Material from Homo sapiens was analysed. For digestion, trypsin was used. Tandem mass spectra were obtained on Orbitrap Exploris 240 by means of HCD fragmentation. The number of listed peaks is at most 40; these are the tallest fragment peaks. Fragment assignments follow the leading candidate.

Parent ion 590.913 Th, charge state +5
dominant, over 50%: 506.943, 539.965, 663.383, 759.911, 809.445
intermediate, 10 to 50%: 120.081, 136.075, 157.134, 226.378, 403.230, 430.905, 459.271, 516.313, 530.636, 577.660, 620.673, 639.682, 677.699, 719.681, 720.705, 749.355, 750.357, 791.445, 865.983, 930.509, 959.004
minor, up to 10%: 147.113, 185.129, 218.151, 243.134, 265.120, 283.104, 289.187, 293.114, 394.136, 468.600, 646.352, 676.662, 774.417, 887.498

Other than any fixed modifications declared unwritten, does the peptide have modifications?
No modifications to list.

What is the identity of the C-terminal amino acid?
K, lysine.

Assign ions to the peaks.
imm(F) (120.08); y1 (147.11); y2 (218.15); int(LE) (243.13); y3 (289.19); y4 (403.23); b11^3 (430.91); b12^3 (468.60); b13^3 (506.94); y5 (516.31); b14^3 (539.97); b15^3 (577.66); b16^3 (620.67); b17^3 (639.68); y6-NH3 (646.35); y6 (663.38); b18^3 (677.70); b19^3 (720.71); b13^2 (759.91); y7-NH3 (774.42); y7 (791.45); b14^2 (809.45); b15^2 (865.98); b16^2 (930.51)

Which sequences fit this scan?
  SRIQVRLGEHNIDVLEGNEQFINAAK - very strong, 99%